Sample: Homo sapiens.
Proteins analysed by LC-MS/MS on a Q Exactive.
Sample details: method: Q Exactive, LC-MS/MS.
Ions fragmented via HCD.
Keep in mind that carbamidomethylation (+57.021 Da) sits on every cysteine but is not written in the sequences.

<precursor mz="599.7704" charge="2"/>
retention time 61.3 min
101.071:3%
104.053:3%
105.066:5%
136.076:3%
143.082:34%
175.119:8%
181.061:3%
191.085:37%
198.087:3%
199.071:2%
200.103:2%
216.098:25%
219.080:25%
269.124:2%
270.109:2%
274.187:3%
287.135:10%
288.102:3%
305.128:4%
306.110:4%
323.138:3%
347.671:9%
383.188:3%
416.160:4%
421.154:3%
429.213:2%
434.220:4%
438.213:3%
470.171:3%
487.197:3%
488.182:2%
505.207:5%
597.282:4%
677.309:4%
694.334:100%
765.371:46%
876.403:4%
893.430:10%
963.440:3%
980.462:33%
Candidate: SMSQAPYCVR
P(correct): 99%
Modified residues: only the fixed ones
Calculated monoisotopic mass: 1197.5271 Da
Mass error: -0.7 ppm
Share of listed intensity explained: 86%
Protein match: 3-ketoacyl-CoA thiolase, mitochondrial (ACAA2, P42765)
Taxon: Homo sapiens
Residues whose order the peaks leave open: S1-M2
What each peak is: 101.071 [Imm-Q], 104.053 [Imm-M], 136.076 [Imm-Y], 175.119 [y1], 191.085 [a2], 198.087 [internal SQ-H2O], 200.103 [internal QA], 216.098 [internal SQ], 219.080 [b2], 269.124 [internal SQA-H2O], 274.187 [y2], 287.135 [internal SQA], 288.102 [b3-H2O], 306.110 [b3], 347.671 [y5^2+], 383.188 [y6^2+], 416.160 [b4-H2O], 421.154 [internal PYC], 434.220 [y3], 487.197 [b5-H2O], 488.182 [b5-NH3], 505.207 [b5], 597.282 [y4], 677.309 [y5-NH3], 694.334 [y5], 765.371 [y6], 876.403 [y7-NH3], 893.430 [y7], 963.440 [y8-NH3], 980.462 [y8]